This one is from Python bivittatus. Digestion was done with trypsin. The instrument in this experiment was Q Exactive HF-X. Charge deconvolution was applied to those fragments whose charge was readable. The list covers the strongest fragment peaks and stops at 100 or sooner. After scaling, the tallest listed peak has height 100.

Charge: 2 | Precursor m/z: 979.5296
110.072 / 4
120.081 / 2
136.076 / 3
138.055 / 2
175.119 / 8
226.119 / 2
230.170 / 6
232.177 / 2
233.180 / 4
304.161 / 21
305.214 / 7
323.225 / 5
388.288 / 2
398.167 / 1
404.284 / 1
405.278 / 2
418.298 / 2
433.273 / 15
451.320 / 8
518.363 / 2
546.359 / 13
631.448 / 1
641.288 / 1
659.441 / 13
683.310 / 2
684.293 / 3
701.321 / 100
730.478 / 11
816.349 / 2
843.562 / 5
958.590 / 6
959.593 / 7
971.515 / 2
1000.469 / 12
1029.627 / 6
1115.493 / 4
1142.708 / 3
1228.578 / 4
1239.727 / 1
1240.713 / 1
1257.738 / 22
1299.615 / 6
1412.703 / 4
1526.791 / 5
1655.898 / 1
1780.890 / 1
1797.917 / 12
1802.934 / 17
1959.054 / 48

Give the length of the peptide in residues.
15 residues in total.

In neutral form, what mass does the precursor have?
A neutral mass of 1957.045 Da follows from (m/z − 1.00728) × 2.

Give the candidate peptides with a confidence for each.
{"(+304.21)-QLLALDAIDPQGDER": "99%"}

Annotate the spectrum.
175.119 (y1), 226.119 (int PQ), 304.161 (y2), 305.214 (tag ion), 398.167 (int DPQG), 405.278 (a1), 433.273 (b1), 518.363 (a2), 546.359 (b2), 631.448 (a3), 659.441 (b3), 683.310 (y6-H2O), 684.293 (y6-NH3), 701.321 (y6), 730.478 (b4), 816.349 (y7), 843.562 (b5), 958.590 (b6), 959.593 (b6 iso1), 1000.469 (y9), 1029.627 (b7), 1115.493 (y10), 1142.708 (b8), 1228.578 (y11), 1239.727 (b9-H2O), 1240.713 (b9-NH3), 1257.738 (b9), 1299.615 (y12), 1412.703 (y13)

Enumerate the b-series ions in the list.
b1, b2, b3, b4, b5, b6, b7, b8 and b9.